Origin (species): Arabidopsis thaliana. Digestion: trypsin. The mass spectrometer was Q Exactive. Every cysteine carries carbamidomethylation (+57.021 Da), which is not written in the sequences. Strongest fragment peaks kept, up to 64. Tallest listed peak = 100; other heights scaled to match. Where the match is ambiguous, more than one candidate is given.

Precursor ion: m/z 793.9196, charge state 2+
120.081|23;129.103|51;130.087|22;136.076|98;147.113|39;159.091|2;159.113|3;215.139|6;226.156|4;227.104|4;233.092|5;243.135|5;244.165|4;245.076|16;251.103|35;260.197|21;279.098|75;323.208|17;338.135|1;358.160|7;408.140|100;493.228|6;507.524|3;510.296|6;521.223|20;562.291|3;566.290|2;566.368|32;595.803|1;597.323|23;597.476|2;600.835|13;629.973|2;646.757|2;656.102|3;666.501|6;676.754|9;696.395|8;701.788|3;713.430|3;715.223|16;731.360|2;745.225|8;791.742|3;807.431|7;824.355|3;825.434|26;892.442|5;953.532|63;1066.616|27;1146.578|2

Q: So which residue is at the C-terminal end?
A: Residue: lysine (K).

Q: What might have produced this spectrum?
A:
1) YDEIIKEVSSYLK, 0.99

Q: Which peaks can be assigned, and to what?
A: {"y1-H2O": 129.103, "y1-NH3": 130.087, "imm. Y": 136.076, "y1": 147.113, "internal-EI-CO": 215.139, "internal-EI": 243.135, "internal-DE": 245.076, "a2": 251.103, "y2": 260.197, "b2": 279.098, "internal-SSY": 338.135, "internal-DEI": 358.160, "b3": 408.140, "a4": 493.228, "y4": 510.296, "b4": 521.223, "y5": 597.323, "y6": 696.395, "y7-H2O": 807.431, "y7": 825.434, "y8": 953.532, "y9": 1066.616, "b10-H2O": 1146.578}

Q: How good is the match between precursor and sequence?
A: Against the calculated m/z of 793.9192, the error is +0.4 ppm.

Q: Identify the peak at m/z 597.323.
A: m/z 597.323 corresponds to y5, i.e. the last 5 residues (SSYLK), charge 1+.

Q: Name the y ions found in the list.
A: y1, y2, y4, y5, y6, y7, y8 and y9.

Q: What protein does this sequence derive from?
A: Elongation factor 1-alpha 1 (A1, P0DH99), residues 167 to 179 (not unique: other genes encoding it, 2).